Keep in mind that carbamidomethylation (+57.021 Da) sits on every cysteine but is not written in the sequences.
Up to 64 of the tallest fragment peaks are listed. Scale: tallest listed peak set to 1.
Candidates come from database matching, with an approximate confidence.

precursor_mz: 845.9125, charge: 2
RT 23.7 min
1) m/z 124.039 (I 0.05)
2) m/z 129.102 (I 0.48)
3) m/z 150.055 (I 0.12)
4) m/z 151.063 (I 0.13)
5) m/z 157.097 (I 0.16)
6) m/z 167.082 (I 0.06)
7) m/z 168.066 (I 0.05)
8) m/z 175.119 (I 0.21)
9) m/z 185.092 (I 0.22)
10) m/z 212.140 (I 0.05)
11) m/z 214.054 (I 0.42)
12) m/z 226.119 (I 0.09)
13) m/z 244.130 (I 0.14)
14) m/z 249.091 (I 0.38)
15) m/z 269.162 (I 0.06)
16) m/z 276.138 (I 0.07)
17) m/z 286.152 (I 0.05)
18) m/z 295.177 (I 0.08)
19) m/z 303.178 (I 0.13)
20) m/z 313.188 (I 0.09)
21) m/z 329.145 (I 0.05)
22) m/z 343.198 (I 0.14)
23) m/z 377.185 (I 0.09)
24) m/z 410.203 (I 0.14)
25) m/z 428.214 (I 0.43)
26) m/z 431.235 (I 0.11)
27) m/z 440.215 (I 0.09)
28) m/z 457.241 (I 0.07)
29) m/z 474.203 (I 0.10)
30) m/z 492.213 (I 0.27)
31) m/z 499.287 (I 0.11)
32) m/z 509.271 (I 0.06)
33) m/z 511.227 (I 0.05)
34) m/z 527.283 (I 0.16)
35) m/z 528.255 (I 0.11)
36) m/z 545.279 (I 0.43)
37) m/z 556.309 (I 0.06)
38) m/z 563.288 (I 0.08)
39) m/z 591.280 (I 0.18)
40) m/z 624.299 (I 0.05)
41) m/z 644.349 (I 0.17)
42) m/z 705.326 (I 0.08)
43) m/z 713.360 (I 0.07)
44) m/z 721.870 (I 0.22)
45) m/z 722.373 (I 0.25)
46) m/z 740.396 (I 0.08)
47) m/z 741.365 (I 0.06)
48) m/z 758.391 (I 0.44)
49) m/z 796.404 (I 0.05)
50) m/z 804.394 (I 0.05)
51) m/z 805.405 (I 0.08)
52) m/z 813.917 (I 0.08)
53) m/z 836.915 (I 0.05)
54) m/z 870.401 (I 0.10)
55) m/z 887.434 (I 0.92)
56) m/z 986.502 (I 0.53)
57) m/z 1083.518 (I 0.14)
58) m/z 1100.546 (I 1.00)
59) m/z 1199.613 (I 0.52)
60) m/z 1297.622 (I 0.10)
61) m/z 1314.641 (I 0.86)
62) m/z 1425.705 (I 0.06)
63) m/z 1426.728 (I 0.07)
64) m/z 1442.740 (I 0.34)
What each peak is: 175.12 [y(1) +R] | 303.18 [y(2) +Q] | 431.24 [y(3) +Q] | 545.28 [y(4) +N] | 644.35 [y(5) +V] | 758.39 [y(6) +N] | 887.43 [y(7) +E] | 986.50 [y(8) +V] | 1100.55 [y(9) +N] | 1199.61 [y(10) +V] | 1314.64 [y(11) +D] | 1442.74 [y(12) +K] | 721.87 [y(12)++] | 249.09 [b(2) +TM(+15.99)] | 377.19 [b(3) +K] | 492.21 [b(4) +D] | 591.28 [b(5) +V] | 705.33 [b(6) +N] | 804.39 [b(7) +V] | 286.15 [y(2)-NH3] | 528.26 [y(4)-NH3] | 741.37 [y(6)-NH3] | 870.40 [y(7)-NH3] | 1083.52 [y(9)-NH3] | 1297.62 [y(11)-NH3] | 1425.71 [y(12)-NH3] | 713.36 [y(12)-NH3++] | 185.09 [b(2)-CH4SO] | 313.19 [b(3)-CH4SO] | 428.21 [b(4)-CH4SO] | 474.20 [b(4)-H2O] | 527.28 [b(5)-CH4SO] | 740.40 [b(7)-CH4SO] | 563.29 [a(5)] | 813.92 [p-CH4SO++] | 836.92 [p-H2O++] | 244.13 [KD internal] | 276.14 [M(+15.99)K internal] | 329.15 [DVN internal] | 343.20 [KDV internal] | 457.24 [KDVN internal] | 722.37 [y(12)++ 13C]
Shortlist:
#1 TM(+15.99)KDVNVENVNQQR, probability 0.99
PTMs: oxidation on M2
Theoretical neutral mass: 1689.8104 Da
Mass error: +0.0 ppm
Matched intensity: 79%
Source protein: Microsomal triglyceride transfer protein large subunit (MTTP, P55157)
Precursor neutral mass: 1689.810 Da

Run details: Sample source (organism): Homo sapiens. Sample details: clinical group: histologically normal; time: fetal; material: liver; extract: basic reversed-phase peptide fractionation; method: basic reversed-phase fractionation, LTQ Orbitrap Elite; fraction: 09. Fragment ions were generated by HCD.